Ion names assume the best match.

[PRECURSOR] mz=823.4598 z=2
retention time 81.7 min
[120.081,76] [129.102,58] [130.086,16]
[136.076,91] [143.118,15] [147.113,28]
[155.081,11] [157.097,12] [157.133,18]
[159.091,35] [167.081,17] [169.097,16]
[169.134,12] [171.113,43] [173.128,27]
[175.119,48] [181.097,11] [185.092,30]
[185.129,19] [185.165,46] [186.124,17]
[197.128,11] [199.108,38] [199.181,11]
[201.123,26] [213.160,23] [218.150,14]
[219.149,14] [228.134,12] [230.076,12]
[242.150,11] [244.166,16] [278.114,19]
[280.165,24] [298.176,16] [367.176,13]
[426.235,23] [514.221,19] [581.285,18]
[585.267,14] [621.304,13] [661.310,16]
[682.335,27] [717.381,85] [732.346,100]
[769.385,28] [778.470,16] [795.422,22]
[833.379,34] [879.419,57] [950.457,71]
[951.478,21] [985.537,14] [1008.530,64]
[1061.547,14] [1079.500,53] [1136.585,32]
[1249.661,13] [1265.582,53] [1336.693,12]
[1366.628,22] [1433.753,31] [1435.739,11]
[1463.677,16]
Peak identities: y1 +R (175.119), y5 (581.285), y6 +T (682.335), y7 +L (795.422), y9 +GK[+27.9949] (1008.530), y10 +Q (1136.585), y11 +L (1249.661), y12 +S (1336.693), y13 +P (1433.753), y13(2+) (717.381), b2 +VI (213.160), a2 (185.165), internal IPS-H2O (280.165), internal IPS (298.176), internal PSLQ (426.235), Imm-F (120.081)
Assignment: VIPSLQGK[+27.9949]LTGMAFR, 85%
Molecular formula: C74H124N20O20S; Theoretical neutral mass: 1644.9021 Da; Matched intensity: 31%; Bond coverage: 9 of 14; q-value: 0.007; Protein match: Glyceraldehyde-3-phosphate dehydrogenase (GAP, D7FSU9); Protein positions: 262-276; Measured neutral mass: 1644.905 Da; Order not shown by the fragments: V1-I2, G7-K8, G11-F14

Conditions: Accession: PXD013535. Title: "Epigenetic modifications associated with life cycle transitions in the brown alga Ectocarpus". The sample was taken from Ectocarpus siliculosus. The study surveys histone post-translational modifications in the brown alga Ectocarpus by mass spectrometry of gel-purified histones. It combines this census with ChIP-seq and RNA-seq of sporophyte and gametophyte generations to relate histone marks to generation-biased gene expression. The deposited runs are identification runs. Sample details: strain: Ec32; material: histones from isolated nuclei; extract: acid-extracted histones, SDS-PAGE gel band, protease digest. The protein sample was treated with trypsin for digestion. Recorded with HCD fragmentation (instrument: Q Exactive HF-X).